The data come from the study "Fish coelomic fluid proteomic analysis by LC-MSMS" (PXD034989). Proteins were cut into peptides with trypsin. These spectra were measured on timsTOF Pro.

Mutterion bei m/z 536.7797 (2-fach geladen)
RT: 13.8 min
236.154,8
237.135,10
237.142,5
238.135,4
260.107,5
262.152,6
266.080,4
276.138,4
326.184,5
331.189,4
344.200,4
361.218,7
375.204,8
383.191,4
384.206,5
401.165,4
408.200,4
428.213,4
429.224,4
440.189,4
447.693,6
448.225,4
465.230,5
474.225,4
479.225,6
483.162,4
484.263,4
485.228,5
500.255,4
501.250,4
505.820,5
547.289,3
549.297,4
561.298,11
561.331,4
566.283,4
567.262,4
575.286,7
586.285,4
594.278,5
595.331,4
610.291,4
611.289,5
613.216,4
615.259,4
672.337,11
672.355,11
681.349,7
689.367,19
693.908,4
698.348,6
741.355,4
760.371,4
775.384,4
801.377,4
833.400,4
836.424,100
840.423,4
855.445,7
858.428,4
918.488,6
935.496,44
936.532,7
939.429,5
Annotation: 262.152 (y2), 361.218 (y3), 561.298 (y5), 689.367 (y6), 836.424 (y7), 935.496 (y8), 237.135 (b2), 384.206 (b3), 672.337 (y6-NH3), 566.283 (b5-NH3), 375.204 (int. VFQ), 428.213 (int. QAEV)
Proposed sequence: HVFQAEVSR
How sure: 99%
Modifications: none; Chemical formula: C47H73N15O14; Error: -1.2 ppm; Share of listed intensity explained: 48%; Bond coverage: 6 of 8; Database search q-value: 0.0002; From protein: Endoplasmin (hsp90b1, A0A8C9Y0S0); Location: 76-84; Precursor neutral mass: 1071.545 Da